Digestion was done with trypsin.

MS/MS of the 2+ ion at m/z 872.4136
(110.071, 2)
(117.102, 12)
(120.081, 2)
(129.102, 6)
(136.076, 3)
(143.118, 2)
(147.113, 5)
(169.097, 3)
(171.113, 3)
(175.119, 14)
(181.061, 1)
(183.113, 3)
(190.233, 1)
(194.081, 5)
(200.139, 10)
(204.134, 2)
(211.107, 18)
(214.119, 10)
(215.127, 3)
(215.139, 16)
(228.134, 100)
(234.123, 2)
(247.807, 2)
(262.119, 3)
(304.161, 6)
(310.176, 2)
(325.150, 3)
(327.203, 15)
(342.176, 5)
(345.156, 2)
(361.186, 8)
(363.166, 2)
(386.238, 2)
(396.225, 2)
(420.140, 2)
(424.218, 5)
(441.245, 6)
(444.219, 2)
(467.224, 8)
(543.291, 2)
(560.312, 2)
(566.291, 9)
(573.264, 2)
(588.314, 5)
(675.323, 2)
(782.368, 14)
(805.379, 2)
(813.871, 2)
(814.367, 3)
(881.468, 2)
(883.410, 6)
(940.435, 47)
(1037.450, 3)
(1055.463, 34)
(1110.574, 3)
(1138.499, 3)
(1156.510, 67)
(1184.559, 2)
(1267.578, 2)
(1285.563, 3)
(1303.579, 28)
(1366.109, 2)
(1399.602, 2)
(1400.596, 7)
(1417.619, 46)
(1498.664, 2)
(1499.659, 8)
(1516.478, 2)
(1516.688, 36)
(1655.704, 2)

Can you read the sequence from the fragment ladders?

The precursor is at m/z 872.4136, its charge is 2+, and its neutral mass is 1742.813 Da.

y series read C-terminus first; origin at water plus a proton (19.018):
y1 175.119: +156.101 = R
y2 304.161: +129.042 = E
y3 467.224: +163.063 = Y
y4 566.291: +99.067 = V
y6 782.368: +216.077 = possibly D + T, or E + S
y7 883.410: +101.042 = T
y8 940.435: +57.025 = G
y9 1055.463: +115.028 = D
y10 1156.510: +101.047 = T
y11 1303.579: +147.069 = F
y12 1417.619: +114.040 = N
y13 1516.688: +99.069 = V
What is left from the last y ion to MH+: 227.13 = possibly A + R, or L/I + N, or Q + V

Starting from a proton (1.007), the b series reads from the N-terminus:
b2 228.134: +227.127 = possibly A + R, or L/I + N, or Q + V
b3 327.203: +99.069 = V
b4 441.245: +114.042 = N
b5 588.314: +147.069 = F

Together the steps give [gap 227.127]VNFTDGT[gap 216.077]VYER, with each open stretch written as its mass.

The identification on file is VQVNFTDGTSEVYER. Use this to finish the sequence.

The gap of 227.127 is VQ, calculated 227.127.
The gap of 216.077 is SE, calculated 216.075.
The whole peptide comes to 1742.811 Da, against 1742.813 measured.

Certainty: 0.99
Fragment annotation: b(2) 228.134, y(10) 1156.510, y(8) 940.435, y(12) 1417.619, y(13) 1516.688, y(9) 1055.463, y(11) 1303.579, b(2)-17 211.107, b(3) 327.203, y(1) 175.119, y(6) 782.368, int VN 214.119, a(2) 200.139, y(4) 566.291, y(3) 467.224, int VNF 361.186, y(13)-17 1499.659, y(12)-17 1400.596, y(7) 883.410, y(2) 304.161, b(4) 441.245, b(5) 588.314, int QVN 342.176, b(4)-17 424.218, int NF 262.119, imm(Y) 136.076, y(9)-18 1037.450, y(11)-18 1285.563, y(10)-18 1138.499, y(14)-17^2 814.367, imm(F) 120.081, int NFT-18 345.156, y(12)-18 1399.602, y(14)-18^2 813.871, b(3)-17 310.176, int NF-28 234.123, int NFT 363.166